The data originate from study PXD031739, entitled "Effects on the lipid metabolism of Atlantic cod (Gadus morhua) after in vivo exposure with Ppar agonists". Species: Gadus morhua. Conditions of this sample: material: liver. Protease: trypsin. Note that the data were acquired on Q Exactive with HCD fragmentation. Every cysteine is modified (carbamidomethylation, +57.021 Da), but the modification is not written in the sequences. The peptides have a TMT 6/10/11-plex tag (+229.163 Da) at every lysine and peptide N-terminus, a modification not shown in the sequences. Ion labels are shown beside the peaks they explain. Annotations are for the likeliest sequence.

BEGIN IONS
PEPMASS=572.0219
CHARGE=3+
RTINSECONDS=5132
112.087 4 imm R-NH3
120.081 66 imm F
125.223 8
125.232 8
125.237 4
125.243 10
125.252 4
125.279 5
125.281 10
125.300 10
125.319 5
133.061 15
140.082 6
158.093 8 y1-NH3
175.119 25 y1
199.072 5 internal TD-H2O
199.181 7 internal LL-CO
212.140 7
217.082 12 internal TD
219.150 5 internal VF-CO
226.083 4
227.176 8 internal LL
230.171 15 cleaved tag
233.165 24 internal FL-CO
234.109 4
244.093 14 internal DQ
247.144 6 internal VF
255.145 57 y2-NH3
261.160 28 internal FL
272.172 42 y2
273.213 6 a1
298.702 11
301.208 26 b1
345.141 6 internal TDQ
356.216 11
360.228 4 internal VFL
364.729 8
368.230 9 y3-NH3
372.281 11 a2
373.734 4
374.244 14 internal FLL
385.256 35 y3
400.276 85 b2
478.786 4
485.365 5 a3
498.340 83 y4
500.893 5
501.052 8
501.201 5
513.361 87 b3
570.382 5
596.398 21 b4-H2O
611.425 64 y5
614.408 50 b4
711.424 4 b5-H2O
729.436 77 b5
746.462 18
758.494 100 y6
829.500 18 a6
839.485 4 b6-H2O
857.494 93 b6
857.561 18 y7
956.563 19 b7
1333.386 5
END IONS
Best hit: AVLTDQVFLLLPR - 0.99
Modified residues: only the fixed ones
Molecular formula: C78[13C]4H137N18[15N]O20
Calculated mass: 1713.0392 Da
Share of listed intensity explained: 86%
Cleavages seen: 12 of 12
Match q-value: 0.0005
Protein: Epidermal retinol dehydrogenase 2 (sdr16c5, A0A8C4ZQ53)
Location: 253-265
Taxon: Gadus morhua
Observed mass: 1713.044 Da
Residues the ladder does not order: none